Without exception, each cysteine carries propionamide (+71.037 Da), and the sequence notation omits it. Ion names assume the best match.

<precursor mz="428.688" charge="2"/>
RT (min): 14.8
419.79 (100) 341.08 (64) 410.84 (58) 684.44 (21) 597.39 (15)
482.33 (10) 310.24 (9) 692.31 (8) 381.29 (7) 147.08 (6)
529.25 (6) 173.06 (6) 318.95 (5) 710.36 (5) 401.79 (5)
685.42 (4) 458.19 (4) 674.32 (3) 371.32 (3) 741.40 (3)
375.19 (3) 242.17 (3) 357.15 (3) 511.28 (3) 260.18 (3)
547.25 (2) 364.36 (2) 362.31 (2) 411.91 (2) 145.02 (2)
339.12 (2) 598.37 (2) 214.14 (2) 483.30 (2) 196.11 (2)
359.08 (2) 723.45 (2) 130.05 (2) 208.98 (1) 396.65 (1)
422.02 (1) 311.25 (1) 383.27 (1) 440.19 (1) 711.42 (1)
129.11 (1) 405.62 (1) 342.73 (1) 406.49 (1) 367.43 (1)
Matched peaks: 147.08 y1 | 173.06 b2 | 242.17 b3-H2O | 260.18 b3 | 310.24 y2 | 357.15 b4-H2O | 371.32 y7^2+ | 375.19 b4 | 381.29 y3 | 419.79 precursor-H2O^2+ | 458.19 b5-H2O | 482.33 y4 | 483.30 y4 M+1 | 529.25 b6-H2O | 547.25 b6 | 597.39 y5 | 598.37 y5 M+1 | 684.44 y6 | 685.42 y6 M+1 | 692.31 b7-H2O | 710.36 b7 | 711.42 b7 M+1 | 741.40 y7
Match: N(deam)GSDTAYK (99%)
PTMs: deamidation on N1 | Elemental formula: C35H53N9O16 | Intensity explained: 57% | Bond coverage: 7 of 7 | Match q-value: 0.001 | Protein's organism: Clostridioides difficile | Measured neutral mass: 855.361 Da | Residues the ladder does not order: none

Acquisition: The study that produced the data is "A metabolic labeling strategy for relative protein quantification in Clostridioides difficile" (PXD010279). The sample under study is from Clostridioides difficile 630. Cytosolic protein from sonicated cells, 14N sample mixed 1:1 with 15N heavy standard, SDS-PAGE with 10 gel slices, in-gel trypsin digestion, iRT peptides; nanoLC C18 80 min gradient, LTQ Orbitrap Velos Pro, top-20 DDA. Experimental condition: strain: 630Δerm; material: cells; extract: cytosolic protein fraction; medium: brain heart infusion (BHI) complex medium; time: late exponential phase; internal standard: 15N-labelled cells grown on 15N-CDCM. Digested with trypsin. The measurements used LTQ Orbitrap Velos as the mass spectrometer and CID for fragmentation. Low-resolution MS/MS; allow 0.5 m/z on fragment masses.